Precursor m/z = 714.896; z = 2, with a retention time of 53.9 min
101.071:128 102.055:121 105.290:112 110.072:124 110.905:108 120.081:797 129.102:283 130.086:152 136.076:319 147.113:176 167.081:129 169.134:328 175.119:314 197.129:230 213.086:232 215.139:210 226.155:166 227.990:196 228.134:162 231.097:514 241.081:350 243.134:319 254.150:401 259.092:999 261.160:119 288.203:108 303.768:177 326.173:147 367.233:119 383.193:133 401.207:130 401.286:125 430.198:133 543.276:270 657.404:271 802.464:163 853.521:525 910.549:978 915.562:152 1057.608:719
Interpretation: EEIFGPVQQLIR - 0.99
Mods: none
Elemental formula: C65H105N17O19
Explained intensity: 69%
Bond coverage: 8 of 11
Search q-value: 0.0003
Observed mass: 1427.777 Da
Stretches of unproven order: P6-V7
Marked peaks: 175.119 y1+; 288.203 y2+; 401.286 y3+; 657.404 y5+; 853.521 y7+; 910.549 y8+; 1057.608 y9+; 259.092 b2+; 241.081 b2-H2O+; 102.055 a1+; 231.097 a2+; 169.134 internal PV-CO; 197.129 internal PV; 215.139 internal EI-CO; 228.134 internal VQ; 243.134 internal EI; 254.150 internal GPV; 261.160 internal IF; 101.071 immonium Q; 120.081 immonium F

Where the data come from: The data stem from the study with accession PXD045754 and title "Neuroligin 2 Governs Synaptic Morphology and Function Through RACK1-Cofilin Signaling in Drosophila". Sample source (organism): Drosophila melanogaster. The sample: extract: affinity pull-down. Protease for the digest: trypsin. Mass spectrometer Q Exactive, fragmentation HCD.